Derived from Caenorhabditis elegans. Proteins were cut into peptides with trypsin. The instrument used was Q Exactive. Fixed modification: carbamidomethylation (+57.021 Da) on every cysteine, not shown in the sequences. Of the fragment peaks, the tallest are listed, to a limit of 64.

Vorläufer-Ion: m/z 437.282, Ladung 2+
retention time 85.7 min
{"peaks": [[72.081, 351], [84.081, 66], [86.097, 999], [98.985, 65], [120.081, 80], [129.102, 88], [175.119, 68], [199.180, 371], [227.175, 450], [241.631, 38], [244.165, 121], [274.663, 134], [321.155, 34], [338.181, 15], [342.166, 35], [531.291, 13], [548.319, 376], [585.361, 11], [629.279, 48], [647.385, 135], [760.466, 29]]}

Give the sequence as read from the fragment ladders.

The precursor at m/z 437.282 with charge 2+ has a neutral mass of 872.549 Da.

Starting from water plus a proton (19.018), the y series reads from the C-terminus:
y1 175.119: +156.101 = R
y2 338.181: +163.062 = Y
y4 548.319: +210.138 = a gap that fits L/I + P (order open)
y5 647.385: +99.066 = V
y6 760.466: +113.081 = L/I
Beyond the last y ion, up to the whole peptide (MH+): 113.09 = L/I

Result: LLV(210.138 Da)YR, incomplete where a mass is shown. Any L could be I.

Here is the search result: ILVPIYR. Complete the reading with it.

PI weighs 210.137, for the gap of 210.138.
Whole peptide: calculated 872.548 Da, measured 872.549.

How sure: 99%
Labelled peaks:
72.081,imm. V
86.097,imm. L/I
175.119,y1+
199.180,a2+
227.175,b2+
274.663,y4++
321.155,y2-NH3+
338.181,y2+
531.291,y4-NH3+
548.319,y4+
647.385,y5+
760.466,y6+